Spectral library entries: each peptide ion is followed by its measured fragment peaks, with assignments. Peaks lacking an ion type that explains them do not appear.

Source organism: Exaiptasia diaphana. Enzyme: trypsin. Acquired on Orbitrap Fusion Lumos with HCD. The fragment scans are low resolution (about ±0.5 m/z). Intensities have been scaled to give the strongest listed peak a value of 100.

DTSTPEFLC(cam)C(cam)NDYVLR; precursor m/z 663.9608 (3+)
120.10 100 imm(F)
136.12 79 imm(Y)
175.08 45 y1
199.13 45 b2-18
217.15 30 b2
276.18 24 a3
286.15 24 b3-18
288.24 29 y2
304.18 29 b3
387.26 55 y3
437.25 29 b8-18^2
550.38 56 y4
779.40 52 y6
780.59 33 y6 M+1
793.56 59 y12^2
939.55 63 y7
940.48 35 y7 M+1
1099.54 72 y8
1100.53 47 y8 M+1
ID confidence: almost certain

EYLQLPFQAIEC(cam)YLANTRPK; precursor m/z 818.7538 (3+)
120.11 54 imm(F)
129.12 28 y1-18
136.14 41 imm(Y)
147.11 16 y1
265.15 37 a2
293.15 22 b2
388.24 34 b3-18
406.30 15 b3
615.43 17 y5
686.43 34 y6
799.51 17 y7
904.75 100 y15^2
961.21 49 y16^2
1122.63 21 y9
1123.62 15 y9 M+1
1251.65 28 y10
1252.64 22 y10 M+1
ID confidence: almost certain

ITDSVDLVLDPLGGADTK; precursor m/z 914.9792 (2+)
129.23 13 y1-18
147.22 9 y1
187.24 14 a2
197.27 6 b2-18
215.26 15 b2
248.28 8 y2
302.22 8 a3
312.31 10 b3-18
330.27 10 b3
399.35 17 b4-18
417.29 16 b4
488.41 8 a5
491.29 11 y5
498.34 8 b5-18
516.40 7 b5
530.31 9 y6-18
548.40 23 y6
549.43 7 y6 M+1
613.37 14 b6-18
631.45 18 b6
726.48 7 b7-18
740.49 11 y8-18
744.44 8 b7
758.49 100 y8
759.47 29 y8 M+1
843.49 6 b8
873.51 27 y9
874.49 10 y9 M+1
986.55 44 y10
987.54 20 y10 M+1
1085.64 27 y11
1086.61 12 y11 M+1
1198.72 11 y12
1199.68 8 y12 M+1
1313.73 19 y13
1314.74 12 y13 M+1
ID confidence: almost certain

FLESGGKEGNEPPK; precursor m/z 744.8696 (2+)
129.12 42 y1-18
147.15 19 y1
226.15 17 y2-18
233.16 100 a2
243.22 18 b2-18
244.15 58 y2
261.19 43 b2
341.26 99 y3
390.24 13 b3
506.87 12 y10^2
516.31 13 b5-18
550.50 41 y11^2
615.13 48 y12^2
641.39 22 y6
671.33 22 y13^2
770.42 19 y7
888.45 13 b9-17
955.41 13 y9
1012.57 24 y10
1013.53 14 y10 M+1
1099.65 33 y11
1148.59 18 b11
1149.62 12 b11 M+1
1228.68 35 y12
1229.67 26 y12 M+1
ID confidence: almost certain

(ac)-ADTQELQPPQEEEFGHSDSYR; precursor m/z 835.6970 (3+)
120.18 7 imm(F)
136.07 6 imm(Y)
175.17 7 y1
201.19 4 a2
229.18 6 b2
312.21 6 b3-18
330.24 9 b3
425.23 7 y3
440.26 9 b4-18
458.27 7 b4
587.30 16 b5
588.37 6 b5 M+1
627.33 6 y5
700.46 4 b6
742.58 6 y12^2
764.42 5 y6
790.77 14 y13^2
821.46 8 y7
822.46 5 y7 M+1
839.65 100 y14^2
894.66 11 y15-18^2
968.56 9 y8
969.49 6 y8 M+1
1084.46 16 b19^2
1097.51 5 y9
1226.58 5 y10
ID confidence: almost certain